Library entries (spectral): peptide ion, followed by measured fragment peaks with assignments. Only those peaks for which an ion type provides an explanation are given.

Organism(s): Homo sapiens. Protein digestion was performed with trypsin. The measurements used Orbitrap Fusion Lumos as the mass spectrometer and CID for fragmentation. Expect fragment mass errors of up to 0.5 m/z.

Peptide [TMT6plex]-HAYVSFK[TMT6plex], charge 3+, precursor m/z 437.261
	610.36, 10000 (y3)
	350.75, 9951 (b4++)
	376.28, 6587 (y1)
	394.27, 5840 (b5++)
	523.33, 5654 (y2)
	385.26, 5620 (b5-H2O++)
	601.30, 4968 (b3)
	301.22, 4419 (b3++)
	700.38, 2690 (b4)
	305.72, 2438 (y3++)
	458.82, 2162 (b6-H2O++)
	431.31, 2103 (prec-H2O+++)
	355.23, 1573 (y4++)
	262.23, 1179 (y2++)
	709.38, 1113 (y4)
	611.35, 961 (y3 isotope)
	367.24, 731 (b1)
	787.38, 620 (b5)
	592.34, 554 (y3-H2O)
	524.30, 540 (y2 isotope)
	602.30, 532 (b3 isotope)
	769.39, 445 (b5-H2O)
	467.76, 417 (b6++)
	377.28, 410 (y1 isotope)
	701.37, 365 (b4 isotope)
	346.33, 360 (y4-H2O++)
	136.06, 303 (Imm-Y)
	410.30, 215 (a2)
	710.40, 156 (y4 isotope)
Match confidence: almost certain, 99%